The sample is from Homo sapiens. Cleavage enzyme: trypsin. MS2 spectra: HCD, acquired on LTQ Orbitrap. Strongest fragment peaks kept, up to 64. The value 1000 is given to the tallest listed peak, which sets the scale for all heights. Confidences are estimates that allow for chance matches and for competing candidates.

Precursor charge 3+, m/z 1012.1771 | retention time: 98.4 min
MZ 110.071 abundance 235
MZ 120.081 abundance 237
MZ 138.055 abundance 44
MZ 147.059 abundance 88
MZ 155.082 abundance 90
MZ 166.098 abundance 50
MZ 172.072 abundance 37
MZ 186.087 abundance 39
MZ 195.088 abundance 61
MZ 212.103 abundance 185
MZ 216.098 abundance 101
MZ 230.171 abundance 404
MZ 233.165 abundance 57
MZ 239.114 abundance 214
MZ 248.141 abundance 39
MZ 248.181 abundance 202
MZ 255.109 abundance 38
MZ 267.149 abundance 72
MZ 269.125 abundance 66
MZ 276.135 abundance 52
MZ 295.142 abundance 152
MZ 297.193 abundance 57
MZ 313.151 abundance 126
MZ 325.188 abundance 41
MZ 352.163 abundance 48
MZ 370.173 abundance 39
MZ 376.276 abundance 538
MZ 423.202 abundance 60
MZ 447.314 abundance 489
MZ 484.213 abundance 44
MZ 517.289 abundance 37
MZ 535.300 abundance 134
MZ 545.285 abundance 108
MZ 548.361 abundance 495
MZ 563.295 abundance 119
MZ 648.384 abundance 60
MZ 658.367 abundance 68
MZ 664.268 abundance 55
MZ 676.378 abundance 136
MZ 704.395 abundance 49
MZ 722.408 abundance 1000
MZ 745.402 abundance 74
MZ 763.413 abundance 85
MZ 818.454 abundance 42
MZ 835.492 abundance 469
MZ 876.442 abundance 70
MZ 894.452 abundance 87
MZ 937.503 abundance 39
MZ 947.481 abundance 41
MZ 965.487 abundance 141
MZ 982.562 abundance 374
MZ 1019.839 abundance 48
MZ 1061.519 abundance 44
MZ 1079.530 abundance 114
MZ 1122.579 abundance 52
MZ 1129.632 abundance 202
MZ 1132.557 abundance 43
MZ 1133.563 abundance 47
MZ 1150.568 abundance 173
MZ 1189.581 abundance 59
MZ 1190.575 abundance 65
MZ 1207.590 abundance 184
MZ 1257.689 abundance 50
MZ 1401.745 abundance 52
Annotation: 376.276 is y(1) | 447.314 is y(2) | 548.361 is y(3) | 722.408 is y(4) | 835.492 is y(5) | 982.562 is y(6) | 1129.632 is y(7) | 1257.689 is y(8) | 1401.745 is y(10) | 239.114 is b(2) | 563.295 is b(6) | 676.378 is b(7) | 763.413 is b(8) | 894.452 is b(9) | 965.487 is b(10) | 1079.530 is b(11) | 1150.568 is b(12) | 1207.590 is b(13) | 704.395 is y(4)-H2O | 545.285 is b(6)-H2O | 658.367 is b(7)-H2O | 745.402 is b(8)-H2O | 876.442 is b(9)-H2O | 947.481 is b(10)-H2O | 1061.519 is b(11)-H2O | 1132.557 is b(12)-H2O | 1189.581 is b(13)-H2O | 1190.575 is b(13)-NH3 | 535.300 is a(6) | 648.384 is a(7) | 1122.579 is a(12) | 155.082 is GP internal | 172.072 is NG internal | 186.087 is AN internal | 212.103 is PN internal | 216.098 is NT internal | 248.141 is QF-CO internal | 267.149 is FF-CO internal | 269.125 is GPN internal | 276.135 is QF internal | 295.142 is FF internal | 313.151 is PNT internal | 325.188 is GPGI internal | 370.173 is GPNT internal | 423.202 is QFF internal | 484.213 is PNTNG internal | 110.071 is H immonium | 120.081 is F immonium | 230.171 is cleaved tag | 1133.563 is b(12)-H2O+i
Best match: HTGPGILSMANAGPNTNGSQFFIC[+71.0371]TAK[+229.1629] (prob. 90%)
Taxon: Homo sapiens